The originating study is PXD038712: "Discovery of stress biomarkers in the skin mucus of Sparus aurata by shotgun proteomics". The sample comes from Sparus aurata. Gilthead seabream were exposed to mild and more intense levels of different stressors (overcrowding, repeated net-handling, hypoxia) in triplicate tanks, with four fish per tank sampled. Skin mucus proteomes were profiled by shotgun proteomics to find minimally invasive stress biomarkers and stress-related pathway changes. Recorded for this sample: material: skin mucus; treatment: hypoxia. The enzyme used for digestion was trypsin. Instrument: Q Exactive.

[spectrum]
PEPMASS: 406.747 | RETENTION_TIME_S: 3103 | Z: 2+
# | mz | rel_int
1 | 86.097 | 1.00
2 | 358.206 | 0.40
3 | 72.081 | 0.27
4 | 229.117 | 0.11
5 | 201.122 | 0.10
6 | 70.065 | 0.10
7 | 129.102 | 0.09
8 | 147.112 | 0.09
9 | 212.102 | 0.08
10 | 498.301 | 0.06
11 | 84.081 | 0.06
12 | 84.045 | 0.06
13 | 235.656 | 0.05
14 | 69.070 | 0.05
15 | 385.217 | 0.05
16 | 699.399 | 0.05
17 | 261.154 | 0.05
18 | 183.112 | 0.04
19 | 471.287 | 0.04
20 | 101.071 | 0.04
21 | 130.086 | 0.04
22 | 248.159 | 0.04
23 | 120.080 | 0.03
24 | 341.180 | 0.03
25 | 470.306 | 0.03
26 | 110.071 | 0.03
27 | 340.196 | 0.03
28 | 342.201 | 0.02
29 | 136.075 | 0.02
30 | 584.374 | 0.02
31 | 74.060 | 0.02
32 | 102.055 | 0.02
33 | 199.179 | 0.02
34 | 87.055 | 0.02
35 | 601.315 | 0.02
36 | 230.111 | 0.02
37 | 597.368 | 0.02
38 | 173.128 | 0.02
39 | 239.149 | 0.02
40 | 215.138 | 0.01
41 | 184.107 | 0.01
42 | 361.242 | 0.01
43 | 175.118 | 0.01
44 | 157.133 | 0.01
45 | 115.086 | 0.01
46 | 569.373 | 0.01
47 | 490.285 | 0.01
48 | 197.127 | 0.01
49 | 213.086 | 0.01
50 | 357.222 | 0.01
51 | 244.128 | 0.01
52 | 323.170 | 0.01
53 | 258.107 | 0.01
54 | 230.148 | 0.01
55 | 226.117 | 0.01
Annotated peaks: 147.112 -> y_1 | 261.154 -> y_2 | 358.206 -> y_3 | 471.287 -> y_4 | 584.374 -> y_5 | 699.399 -> y_6 | 229.117 -> b_2 | 342.201 -> b_3 | 129.102 -> y_1-18 | 130.086 -> y_1-17 | 244.128 -> y_2-17 | 340.196 -> y_3-18 | 341.180 -> y_3-17 | 201.122 -> a_2 | 184.107 -> int PN-28 | 212.102 -> int PN | 70.065 -> Imm-P | 84.081 -> Imm-K-17 | 86.097 -> Imm-L/I | 87.055 -> Imm-N
Proposed sequence: IDIIPNK, 65%; LDILPNK, 30%
Precursor neutral mass: 811.479 Da
Probable co-eluting peptide: VREIVQELTK, charge 3, m/z 405.58; its peaks: 248.159 -> y_2 | 361.242 -> y_3 | 385.217 -> b_3 | 490.285 -> y_4 | 498.301 -> b_4 | 597.368 -> b_5